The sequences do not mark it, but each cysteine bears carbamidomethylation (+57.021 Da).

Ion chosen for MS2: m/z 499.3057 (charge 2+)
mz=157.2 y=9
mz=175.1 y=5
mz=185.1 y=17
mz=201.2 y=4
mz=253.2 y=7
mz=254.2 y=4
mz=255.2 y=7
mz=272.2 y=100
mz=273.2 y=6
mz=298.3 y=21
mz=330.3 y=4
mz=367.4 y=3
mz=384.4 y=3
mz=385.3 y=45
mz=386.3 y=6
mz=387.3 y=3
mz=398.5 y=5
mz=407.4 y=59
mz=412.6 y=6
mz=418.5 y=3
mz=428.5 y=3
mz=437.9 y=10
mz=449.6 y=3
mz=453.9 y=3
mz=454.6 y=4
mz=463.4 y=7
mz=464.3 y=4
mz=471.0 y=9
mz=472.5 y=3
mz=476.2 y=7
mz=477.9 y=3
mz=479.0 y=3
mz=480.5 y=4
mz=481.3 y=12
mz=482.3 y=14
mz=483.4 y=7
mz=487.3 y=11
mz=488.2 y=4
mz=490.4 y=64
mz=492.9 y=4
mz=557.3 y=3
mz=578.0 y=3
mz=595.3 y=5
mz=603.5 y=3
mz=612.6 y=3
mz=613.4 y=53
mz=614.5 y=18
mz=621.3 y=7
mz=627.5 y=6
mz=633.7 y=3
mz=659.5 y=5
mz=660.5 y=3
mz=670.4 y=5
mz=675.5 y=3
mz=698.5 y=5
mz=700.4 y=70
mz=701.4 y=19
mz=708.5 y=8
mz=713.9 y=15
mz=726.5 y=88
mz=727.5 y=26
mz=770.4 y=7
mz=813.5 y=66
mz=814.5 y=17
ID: ALLSDLIPR - 0.99
Modified residues: none
Precursor error: +0.1 ppm
Ions assigned:
mz=157.2 y=9 id=a2 or y1-H2O
mz=175.1 y=5 id=y1
mz=185.1 y=17 id=b2
mz=201.2 y=4 id=none
mz=253.2 y=7 id=none
mz=254.2 y=4 id=none
mz=255.2 y=7 id=y2-NH3
mz=272.2 y=100 id=y2
mz=273.2 y=6 id=none
mz=298.3 y=21 id=b3
mz=330.3 y=4 id=none
mz=367.4 y=3 id=none
mz=384.4 y=3 id=none
mz=385.3 y=45 id=y3
mz=386.3 y=6 id=y3 iso1
mz=387.3 y=3 id=none
mz=398.5 y=5 id=none
mz=407.4 y=59 id=y7 2+
mz=412.6 y=6 id=none
mz=418.5 y=3 id=none
mz=428.5 y=3 id=none
mz=437.9 y=10 id=none
mz=449.6 y=3 id=none
mz=453.9 y=3 id=none
mz=454.6 y=4 id=none
mz=463.4 y=7 id=none
mz=464.3 y=4 id=none
mz=471.0 y=9 id=none
mz=472.5 y=3 id=none
mz=476.2 y=7 id=none
mz=477.9 y=3 id=none
mz=479.0 y=3 id=none
mz=480.5 y=4 id=none
mz=481.3 y=12 id=y4-NH3
mz=482.3 y=14 id=b5-H2O
mz=483.4 y=7 id=none
mz=487.3 y=11 id=none
mz=488.2 y=4 id=none
mz=490.4 y=64 id=precursor-H2O 2+
mz=492.9 y=4 id=none
mz=557.3 y=3 id=none
mz=578.0 y=3 id=none
mz=595.3 y=5 id=none
mz=603.5 y=3 id=none
mz=612.6 y=3 id=none
mz=613.4 y=53 id=y5
mz=614.5 y=18 id=y5 iso1
mz=621.3 y=7 id=none
mz=627.5 y=6 id=none
mz=633.7 y=3 id=none
mz=659.5 y=5 id=none
mz=660.5 y=3 id=none
mz=670.4 y=5 id=none
mz=675.5 y=3 id=none
mz=698.5 y=5 id=a7
mz=700.4 y=70 id=y6
mz=701.4 y=19 id=y6 iso1
mz=708.5 y=8 id=b7-H2O
mz=713.9 y=15 id=none
mz=726.5 y=88 id=b7
mz=727.5 y=26 id=b7 iso1
mz=770.4 y=7 id=none
mz=813.5 y=66 id=y7
mz=814.5 y=17 id=y7 iso1

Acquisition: Species of origin: Magallana gigas. Conditions of this sample: material: gill mitochondria; extract: phosphoprotein-enriched mitochondrial proteins. Proteins were proteolysed with trypsin. Fragments were measured at unit resolution, so match them within 0.5 m/z.